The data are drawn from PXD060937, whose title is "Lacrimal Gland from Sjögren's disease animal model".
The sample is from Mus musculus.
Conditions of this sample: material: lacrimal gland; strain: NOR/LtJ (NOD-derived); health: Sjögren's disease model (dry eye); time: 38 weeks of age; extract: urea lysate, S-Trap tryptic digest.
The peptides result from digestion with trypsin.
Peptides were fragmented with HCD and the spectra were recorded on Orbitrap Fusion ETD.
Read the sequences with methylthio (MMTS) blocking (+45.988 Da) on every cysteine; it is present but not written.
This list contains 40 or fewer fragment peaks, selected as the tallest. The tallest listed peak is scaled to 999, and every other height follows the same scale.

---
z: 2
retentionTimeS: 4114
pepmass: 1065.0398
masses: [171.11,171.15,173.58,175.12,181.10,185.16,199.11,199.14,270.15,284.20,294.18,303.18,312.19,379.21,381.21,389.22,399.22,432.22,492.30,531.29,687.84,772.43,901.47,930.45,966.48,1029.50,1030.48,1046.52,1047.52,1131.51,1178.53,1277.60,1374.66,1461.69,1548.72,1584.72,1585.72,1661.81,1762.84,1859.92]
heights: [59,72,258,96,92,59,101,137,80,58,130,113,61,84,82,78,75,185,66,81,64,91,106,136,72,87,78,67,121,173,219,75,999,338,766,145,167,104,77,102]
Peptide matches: {"VVAPTISSPVCQEQLVEAGR": 0.99}
Modifications: only the fixed ones; Molecular formula: C90H153N25O30S2; Explained intensity: 73%; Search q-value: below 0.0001; From protein: Talin-1 (Tln1, P26039); Position in protein: 722-741; Order not shown by the fragments: C11-Q12, Q14-L15, A18-G19
Matched peaks:
m/z 1374.66: y12
m/z 1548.72: y14
m/z 1461.69: y13
m/z 1178.53: y10
m/z 432.22: y4
m/z 199.14: b2
m/z 930.45: y17 2+
m/z 294.18: int(PTI-H2O)
m/z 303.18: y3
m/z 901.47: y8
m/z 1661.81: y15
m/z 1859.92: y17
m/z 199.11: int(PT)
m/z 175.12: y1
m/z 181.10: int(PT-H2O)
m/z 772.43: y7
m/z 531.29: y5
m/z 270.15: int(APT)
m/z 1762.84: y16
m/z 1277.60: y11
m/z 399.22: int(PTIS)
m/z 171.15: a2
m/z 687.84: y12 2+
m/z 312.19: int(PTI)
m/z 171.11: int(VA)